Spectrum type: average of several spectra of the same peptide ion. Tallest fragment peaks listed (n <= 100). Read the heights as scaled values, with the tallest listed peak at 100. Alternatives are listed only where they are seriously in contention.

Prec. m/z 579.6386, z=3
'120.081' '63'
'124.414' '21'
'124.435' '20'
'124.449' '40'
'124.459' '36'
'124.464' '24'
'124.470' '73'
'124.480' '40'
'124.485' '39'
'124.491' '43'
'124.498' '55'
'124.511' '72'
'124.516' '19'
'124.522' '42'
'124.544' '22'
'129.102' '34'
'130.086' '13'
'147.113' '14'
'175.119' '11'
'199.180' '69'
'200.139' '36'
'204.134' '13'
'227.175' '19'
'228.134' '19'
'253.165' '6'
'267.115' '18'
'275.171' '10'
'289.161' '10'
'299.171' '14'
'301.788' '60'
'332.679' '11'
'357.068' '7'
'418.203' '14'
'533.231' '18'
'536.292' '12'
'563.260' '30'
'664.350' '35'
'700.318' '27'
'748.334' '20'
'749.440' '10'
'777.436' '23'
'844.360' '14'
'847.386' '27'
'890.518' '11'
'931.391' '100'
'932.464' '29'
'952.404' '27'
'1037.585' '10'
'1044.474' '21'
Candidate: LRHEQIIFHC[+57.0215]QAGK [firm]
Modified residues: carbamidomethylation on C10
Calculated mass: 1735.8940 Da
Intensity explained: 25%
Source protein: Thiosulfate sulfurtransferase YgaP (ygaP, P55734)
Species: Escherichia coli
Stretches of unproven order: L1-E4, C10-Q11
Identified fragments: [(120.081, "imm(F)"), (129.102, "y1-H2O"), (130.086, "y1-NH3"), (147.113, "y1"), (204.134, "y2"), (253.165, "b2-NH3"), (275.171, "y3"), (332.679, "b5^2"), (536.292, "b4"), (563.260, "y5"), (664.350, "b5"), (700.318, "y6"), (749.440, "a6"), (777.436, "b6"), (847.386, "y7"), (890.518, "b7"), (1037.585, "b8")]

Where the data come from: The sample comes from Escherichia coli. Dissociation method: HCD.